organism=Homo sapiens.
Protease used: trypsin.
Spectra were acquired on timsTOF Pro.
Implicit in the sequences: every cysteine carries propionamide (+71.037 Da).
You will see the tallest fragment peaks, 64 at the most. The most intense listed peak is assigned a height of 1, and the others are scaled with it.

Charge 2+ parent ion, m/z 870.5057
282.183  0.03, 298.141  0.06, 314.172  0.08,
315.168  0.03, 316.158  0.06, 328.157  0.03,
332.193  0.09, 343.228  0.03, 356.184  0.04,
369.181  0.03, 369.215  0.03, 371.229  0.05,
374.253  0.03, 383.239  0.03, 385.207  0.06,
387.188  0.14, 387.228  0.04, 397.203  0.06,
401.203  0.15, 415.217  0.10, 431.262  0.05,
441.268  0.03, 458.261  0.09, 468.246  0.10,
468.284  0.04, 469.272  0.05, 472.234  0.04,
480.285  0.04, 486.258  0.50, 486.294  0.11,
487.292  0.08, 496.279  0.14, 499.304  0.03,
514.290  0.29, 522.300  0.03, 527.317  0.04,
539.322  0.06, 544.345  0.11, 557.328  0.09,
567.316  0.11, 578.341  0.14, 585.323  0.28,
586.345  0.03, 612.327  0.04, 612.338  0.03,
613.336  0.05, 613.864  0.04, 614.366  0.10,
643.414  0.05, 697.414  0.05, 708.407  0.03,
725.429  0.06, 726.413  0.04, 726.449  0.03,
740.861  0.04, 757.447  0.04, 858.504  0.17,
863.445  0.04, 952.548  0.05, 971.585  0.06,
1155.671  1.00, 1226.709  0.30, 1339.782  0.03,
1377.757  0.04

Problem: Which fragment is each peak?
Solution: 332.193 [y3] | 431.262 [y4] | 544.345 [y5] | 643.414 [y6] | 858.504 [y8] | 971.585 [y9] | 486.294 [y9 2+] | 1155.671 [y11] | 578.341 [y11 2+] | 1226.709 [y12] | 613.864 [y12 2+] | 1339.782 [y13] | 314.172 [b3] | 401.203 [b4] | 514.290 [b5] | 585.323 [b6] | 315.168 [y3-NH3] | 527.317 [y5-NH3] | 496.279 [b5-H2O] | 567.316 [b6-H2O] | 557.328 [a6] | 282.183 [internal LAP] | 369.215 [internal SLAP] | 387.188 [internal DSLA] | 415.217 [internal VDSL] | 612.338 [internal PSITNV]

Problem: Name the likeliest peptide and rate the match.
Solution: VVDSLAPSITNVLVQGK
Match probability: 99%

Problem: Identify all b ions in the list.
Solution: b3, b4, b5 and b6.

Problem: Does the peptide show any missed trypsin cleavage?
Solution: There are none.

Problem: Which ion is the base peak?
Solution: It is y11 at m/z 1155.671: the last 11 residues (PSITNVLVQGK), charge 1+.

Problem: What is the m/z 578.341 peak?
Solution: m/z 578.341 is assigned as y11 2+, that is, the last 11 residues (PSITNVLVQGK), charge 2+.